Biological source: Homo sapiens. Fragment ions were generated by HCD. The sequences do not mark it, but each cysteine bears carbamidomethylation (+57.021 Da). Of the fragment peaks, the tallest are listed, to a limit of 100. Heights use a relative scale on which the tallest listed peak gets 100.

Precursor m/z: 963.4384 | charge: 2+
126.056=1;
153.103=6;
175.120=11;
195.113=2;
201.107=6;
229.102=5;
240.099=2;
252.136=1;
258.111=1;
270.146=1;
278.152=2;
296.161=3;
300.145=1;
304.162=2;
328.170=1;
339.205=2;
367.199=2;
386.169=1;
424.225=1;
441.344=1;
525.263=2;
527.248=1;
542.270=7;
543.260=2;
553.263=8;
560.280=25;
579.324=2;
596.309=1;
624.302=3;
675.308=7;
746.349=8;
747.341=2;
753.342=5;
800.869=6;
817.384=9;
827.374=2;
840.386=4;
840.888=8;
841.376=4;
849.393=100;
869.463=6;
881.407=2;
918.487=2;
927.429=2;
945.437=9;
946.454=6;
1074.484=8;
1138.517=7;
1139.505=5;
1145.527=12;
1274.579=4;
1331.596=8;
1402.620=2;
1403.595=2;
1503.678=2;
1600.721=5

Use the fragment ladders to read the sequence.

From precursor m/z 963.4384 and charge 2+, the neutral mass comes to 1924.862 Da.

Start at 19.018 (water plus a proton) and follow the y series from the C-terminus:
y1 175.120: +156.102 = R
y2 304.162: +129.042 = E
y4 560.280: +256.118 = a gap consistent with Q + Q
y5 675.308: +115.028 = D
y6 746.349: +71.041 = A
y7 817.384: +71.035 = A
y8 945.437: +128.053 = Q
y9 1074.484: +129.047 = E
y10 1145.527: +71.043 = A
y11 1274.579: +129.052 = E
y12 1331.596: +57.017 = G
y13 1402.620: +71.024 = A
y14 1503.678: +101.058 = T
y15 1600.721: +97.043 = P
Last y -> MH+ (whole peptide): 325.15 = a gap (residues unknown)

Combined: <325.15>PTAGEAEQAAD<256.118>ER. These steps give only the mass of each gap.

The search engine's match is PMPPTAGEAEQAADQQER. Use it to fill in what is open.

PMP weighs 325.146, for the gap of 325.15.
QQ weighs 256.117, for the gap of 256.118.
Calculated mass 1924.859 Da; observed 1924.862 Da.

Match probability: 0.99
Matched peaks: 175.120 y(1) | 195.113 PP internal | 201.107 a(2) | 229.102 b(2) | 240.099 EQ-H2O internal | 252.136 PTA-H2O internal | 258.111 EQ internal | 270.146 PTA internal | 278.152 PPT-H2O internal | 296.161 PPT internal | 304.162 y(2) | 367.199 PPTA internal | 386.169 QQE internal | 424.225 PPTAG internal | 527.248 PTAGEA internal | 542.270 y(4)-H2O | 543.260 y(4)-NH3 | 553.263 PPTAGE internal | 560.280 y(4) | 675.308 y(5) | 746.349 y(6) | 800.869 y(15)++ | 817.384 y(7) | 840.386 y(16)-H2O++ | 840.888 y(16)-NH3++ | 849.393 y(16)++ | 927.429 y(8)-H2O | 945.437 y(8) | 1074.484 y(9) | 1145.527 y(10) | 1274.579 y(11) | 1331.596 y(12) | 1402.620 y(13) | 1503.678 y(14) | 1600.721 y(15)